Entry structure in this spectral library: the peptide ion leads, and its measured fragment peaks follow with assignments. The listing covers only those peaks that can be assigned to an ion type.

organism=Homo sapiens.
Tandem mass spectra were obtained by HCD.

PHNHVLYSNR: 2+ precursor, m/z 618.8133
110.071	199	immonium H
175.119	83	y1
207.124	141	a2
217.108	106	b2-H2O
224.113	41	HN-CO internal
235.118	999	b2
252.108	252	HN internal
349.161	167	b3
351.177	70	NHV internal
376.193	110	y3
431.226	38	b7++
444.736	47	y7++
458.224	61	a4
486.221	93	b4
493.246	45	y8-NH3++
501.758	160	y8++
539.256	210	y4
557.293	52	a5
561.281	45	y9-H2O++
561.777	170	y9-NH3++
570.287	538	y9++
585.286	110	b5
609.810	154	parent-H2O++
610.306	245	parent-NH3++
652.341	532	y5
698.367	55	b6
751.408	432	y6
888.467	607	y7
985.484	125	y8-NH3
1002.510	871	y8
1139.572	61	y9
Confidence in the match: 0.99